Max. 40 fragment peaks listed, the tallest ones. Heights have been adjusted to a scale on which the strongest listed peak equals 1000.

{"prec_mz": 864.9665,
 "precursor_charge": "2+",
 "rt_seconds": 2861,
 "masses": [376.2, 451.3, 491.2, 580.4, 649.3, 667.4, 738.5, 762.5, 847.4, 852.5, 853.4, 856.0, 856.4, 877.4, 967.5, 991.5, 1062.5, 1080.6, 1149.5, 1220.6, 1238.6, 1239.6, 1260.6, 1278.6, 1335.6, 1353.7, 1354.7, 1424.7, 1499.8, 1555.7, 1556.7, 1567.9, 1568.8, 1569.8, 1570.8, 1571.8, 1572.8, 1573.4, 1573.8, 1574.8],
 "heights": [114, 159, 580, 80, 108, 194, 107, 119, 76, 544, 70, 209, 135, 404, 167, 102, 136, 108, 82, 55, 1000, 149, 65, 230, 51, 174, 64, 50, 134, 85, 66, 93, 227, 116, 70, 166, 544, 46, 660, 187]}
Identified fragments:
376.2,b1
451.3,y1
491.2,b2
580.4,y2
649.3,b4
667.4,y3
738.5,y4
762.5,b5
852.5,y5
853.4,y5 13C
856.0,precursor-H2O++
877.4,b6
967.5,y6
991.5,b7
1062.5,b8
1080.6,y7
1149.5,b9
1220.6,y9-H2O
1238.6,y9
1239.6,y9 13C
1260.6,b10-H2O
1278.6,b10
1335.6,y10-H2O
1353.7,y10
1354.7,y10 13C
First choice: [+304.2071]-ADGTLDNASEK[+304.2071] - confident
Modifications: a TMTpro tag on the N-terminus and a TMTpro tag on K11
Elemental formula: C60[13C]14H123N15[15N]4O27
Calculated mass: 1727.9187 Da
Error: -0.1 ppm
Cleavages seen: 9 of 10
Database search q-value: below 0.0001
Measured neutral mass: 1727.918 Da
Residues the ladder does not order: G3-T4

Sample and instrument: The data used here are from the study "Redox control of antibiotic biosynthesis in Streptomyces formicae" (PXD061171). Species of origin: Streptomyces formicae. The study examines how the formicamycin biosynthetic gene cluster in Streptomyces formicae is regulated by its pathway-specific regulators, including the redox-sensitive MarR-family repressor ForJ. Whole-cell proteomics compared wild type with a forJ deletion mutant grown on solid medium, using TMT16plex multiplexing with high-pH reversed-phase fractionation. Conditions of this sample: material: whole-cell biomass; medium: SFM agar; time: 5 days growth. Protease used: trypsin. Note that the data were acquired on Orbitrap Eclipse with CID fragmentation. Expect fragment mass errors of up to 0.5 m/z.